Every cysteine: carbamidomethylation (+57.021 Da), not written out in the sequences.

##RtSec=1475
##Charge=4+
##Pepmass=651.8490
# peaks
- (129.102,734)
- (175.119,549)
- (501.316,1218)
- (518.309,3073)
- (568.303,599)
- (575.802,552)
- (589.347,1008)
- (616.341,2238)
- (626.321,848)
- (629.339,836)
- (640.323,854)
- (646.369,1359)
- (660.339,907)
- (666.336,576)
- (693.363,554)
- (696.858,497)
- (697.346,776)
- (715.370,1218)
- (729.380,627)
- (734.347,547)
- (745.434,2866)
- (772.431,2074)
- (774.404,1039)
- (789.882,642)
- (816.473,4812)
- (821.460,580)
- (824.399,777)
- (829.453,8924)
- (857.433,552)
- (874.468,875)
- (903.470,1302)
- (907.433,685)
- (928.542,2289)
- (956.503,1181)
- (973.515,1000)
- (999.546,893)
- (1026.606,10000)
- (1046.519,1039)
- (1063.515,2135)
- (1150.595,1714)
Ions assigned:
175.119	y1
518.309	y4
646.369	y5
745.434	y6
816.473	y7
1026.606	y9
660.339	b6
789.882	b14++
629.339	y5-NH3
Plausible peptides:
1. KAM[+15.9949]EALNNKDFDGKPLAVQPFVR | 90%
Mods: oxidation on M3 | Molecular formula: C116H186N32O34S | Calculated monoisotopic mass: 2603.3530 Da | Intensity explained: 39% | Backbone bonds with an ion: 7 of 22 | Observed mass: 2603.367 Da

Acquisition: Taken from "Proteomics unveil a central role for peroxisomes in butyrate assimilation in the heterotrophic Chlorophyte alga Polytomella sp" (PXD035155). organism=Polytomella sp. SAG 198.80. Conditions of this sample: strain: SAG 198.80; material: cells; medium: HBP medium with butyrate (1 gC/L); time: exponential growth phase. Enzyme: trypsin. Tandem mass spectra were obtained on Q Exactive HF.